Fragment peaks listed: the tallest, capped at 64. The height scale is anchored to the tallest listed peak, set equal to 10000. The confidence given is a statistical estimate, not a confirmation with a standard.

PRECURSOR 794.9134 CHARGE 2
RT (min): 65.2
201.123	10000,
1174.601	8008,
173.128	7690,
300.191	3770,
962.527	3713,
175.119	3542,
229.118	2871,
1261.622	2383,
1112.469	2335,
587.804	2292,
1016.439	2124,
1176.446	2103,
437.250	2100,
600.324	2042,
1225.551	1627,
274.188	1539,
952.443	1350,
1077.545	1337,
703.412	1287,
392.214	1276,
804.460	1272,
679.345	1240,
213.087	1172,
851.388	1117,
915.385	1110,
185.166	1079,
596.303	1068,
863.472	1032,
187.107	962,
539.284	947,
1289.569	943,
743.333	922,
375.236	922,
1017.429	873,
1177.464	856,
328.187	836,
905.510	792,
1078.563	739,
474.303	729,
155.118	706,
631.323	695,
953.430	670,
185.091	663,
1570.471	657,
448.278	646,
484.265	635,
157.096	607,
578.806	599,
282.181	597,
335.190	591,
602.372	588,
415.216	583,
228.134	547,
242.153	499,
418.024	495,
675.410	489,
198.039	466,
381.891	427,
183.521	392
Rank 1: LDVSPDGTTTQVSIR
Estimated confidence: very high, 99%
Chemical formula: C66H113N19O26
Calculated mass: 1587.8104 Da
Cleavages seen: 12 of 14
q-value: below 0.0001
Protein match: Branched-chain amino acid ABC transporter substrate-binding protein (Rmet_3975, Q1LG83)
Residues: 175-189
Species: Cupriavidus metallidurans
Precursor neutral mass: 1587.812 Da
Order not fixed by the main ion series: L1-D2, S13-I14
Peaks accounted for: 175.119: y1 +R | 375.236: y3 +SI | 474.303: y4 +V | 602.372: y5 +Q | 703.412: y6 +T | 804.460: y7 +T | 905.510: y8 +T | 962.527: y9 +G | 1077.545: y10 +D | 539.284: y10^2 | 1174.601: y11 +P | 587.804: y11^2 | 1261.622: y12 +S | 631.323: y12^2 | 229.118: b2 +LD | 328.187: b3 +V | 415.216: b4 +S | 578.806: y11-18^2 | 201.123: a2 | 300.191: a3 | 157.096: int(SP-28) | 185.091: int(SP) | 187.107: int(VS) | 213.087: int(PD) | 228.134: int(QV)
Likely interfering peptide: TVVLC(cam)TGDM(ox)GFGSTK [z=2] - 335.190: y3 | 392.214: y4 | 596.303: y6 | 915.385: y9 | 1016.439: y10

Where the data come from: Organism: Cupriavidus metallidurans CH34. Digestion enzyme: trypsin. How were the spectra acquired? On Orbitrap Exploris 480, using HCD.